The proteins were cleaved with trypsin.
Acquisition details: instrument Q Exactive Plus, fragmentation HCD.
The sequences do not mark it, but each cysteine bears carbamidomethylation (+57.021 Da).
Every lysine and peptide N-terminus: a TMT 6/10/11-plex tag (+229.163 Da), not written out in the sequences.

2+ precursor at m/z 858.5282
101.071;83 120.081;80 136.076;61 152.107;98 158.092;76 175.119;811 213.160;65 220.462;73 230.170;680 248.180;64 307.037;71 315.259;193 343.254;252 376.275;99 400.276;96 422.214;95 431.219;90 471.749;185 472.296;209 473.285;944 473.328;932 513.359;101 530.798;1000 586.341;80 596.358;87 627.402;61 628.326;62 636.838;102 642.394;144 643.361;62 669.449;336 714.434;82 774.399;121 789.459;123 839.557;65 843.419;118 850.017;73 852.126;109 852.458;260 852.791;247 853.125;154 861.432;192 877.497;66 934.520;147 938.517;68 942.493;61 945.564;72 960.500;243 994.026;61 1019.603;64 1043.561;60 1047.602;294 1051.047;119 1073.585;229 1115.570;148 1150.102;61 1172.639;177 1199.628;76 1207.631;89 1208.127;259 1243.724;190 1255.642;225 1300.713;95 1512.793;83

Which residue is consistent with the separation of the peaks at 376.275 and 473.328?
A difference of 97.053 is observed; it matches proline (P), residue mass 97.053.

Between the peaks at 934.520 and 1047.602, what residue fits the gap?
A residue mass of 113.084, that of leucine or isoleucine (L/I), matches the observed gap of 113.082.

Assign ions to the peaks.
ion	m/z
Y immonium	136.076
tag ion	230.170
y1+	376.275
b2+	400.276
y2+	473.328
b3+	513.359
b4+	627.402
y4+	669.449
b5+	714.434
y6+	839.557
precursor-NH3++	850.017
b6+	877.497
b7+	934.520
a8+	1019.603
b8+	1047.602
b10+	1243.724

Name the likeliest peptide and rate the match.
GLLNSYGLPVPK
Reliability: fairly high, 95%

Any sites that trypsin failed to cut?
Zero missed sites.

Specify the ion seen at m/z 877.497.
mz=877.497; ion=b6+; description=the first 6 residues (GLLNSY), charge 1+

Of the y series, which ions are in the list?
y1, y2, y4 and y6.